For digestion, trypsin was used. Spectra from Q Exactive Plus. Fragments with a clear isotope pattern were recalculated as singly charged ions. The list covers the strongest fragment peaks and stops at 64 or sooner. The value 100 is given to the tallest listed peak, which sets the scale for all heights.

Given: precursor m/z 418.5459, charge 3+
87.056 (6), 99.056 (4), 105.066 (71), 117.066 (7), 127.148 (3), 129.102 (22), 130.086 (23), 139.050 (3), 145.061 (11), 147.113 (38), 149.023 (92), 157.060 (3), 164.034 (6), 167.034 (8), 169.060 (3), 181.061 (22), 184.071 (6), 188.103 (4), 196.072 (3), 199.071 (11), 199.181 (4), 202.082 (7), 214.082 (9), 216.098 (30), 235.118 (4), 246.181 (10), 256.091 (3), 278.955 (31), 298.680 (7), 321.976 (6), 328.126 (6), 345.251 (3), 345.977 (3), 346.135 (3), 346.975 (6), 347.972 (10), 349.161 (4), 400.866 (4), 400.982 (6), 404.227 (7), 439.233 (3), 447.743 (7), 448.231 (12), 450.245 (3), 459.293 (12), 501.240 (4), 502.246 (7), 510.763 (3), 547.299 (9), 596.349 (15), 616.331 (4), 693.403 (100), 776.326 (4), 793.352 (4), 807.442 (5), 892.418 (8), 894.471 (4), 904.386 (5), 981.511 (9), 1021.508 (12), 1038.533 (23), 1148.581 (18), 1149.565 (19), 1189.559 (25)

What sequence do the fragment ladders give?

Given a precursor m/z of 418.5459 and a charge of 3+, the neutral mass equals 1252.616 Da.

y series, read from the C-terminus, beginning at water plus a proton (19.018):
y1 147.113: +128.095 = K
y2 246.181: +99.068 = V
y3 345.251: +99.070 = V
y4 459.293: +114.042 = N
y5 596.349: +137.056 = H
y6 693.403: +97.054 = P
y7 807.442: +114.039 = N
y8 894.471: +87.029 = S
y9 981.511: +87.040 = S
y10 1038.533: +57.022 = G
Step from the last y ion to MH+: 215.09 = possibly N + T, or Q + S

Reading, N- to C-terminus: <215.09>GSSNPHNVVK (unresolved stretches are given as masses).

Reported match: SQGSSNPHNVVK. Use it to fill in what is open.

215.09 = SQ (calculated 215.091)
The peptide's calculated mass is 1252.616 Da.

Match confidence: almost certain
Peaks accounted for:
  87.056 immonium N
  117.066 int GS-CO
  129.102 y1-H2O
  130.086 y1-NH3
  145.061 int GS
  147.113 y1
  184.071 int SN-H2O
  188.103 a2
  199.071 b2-NH3
  202.082 int SN
  216.098 b2
  235.118 int PH
  246.181 y2
  256.091 b3-NH3
  298.680 y5++
  345.251 y3
  346.135 int GSSN
  349.161 int NPH
  404.227 y7++
  439.233 y8-NH3++
  447.743 y8++
  448.231 int PHNV
  450.245 int HNVV
  459.293 y4
  510.763 y10-H2O++
  547.299 int PHNVV
  596.349 y5
  693.403 y6
  807.442 y7
  894.471 y8
  981.511 y9
  1021.508 y10-NH3
  1038.533 y10
  1148.581 y11-H2O
  1149.565 y11-NH3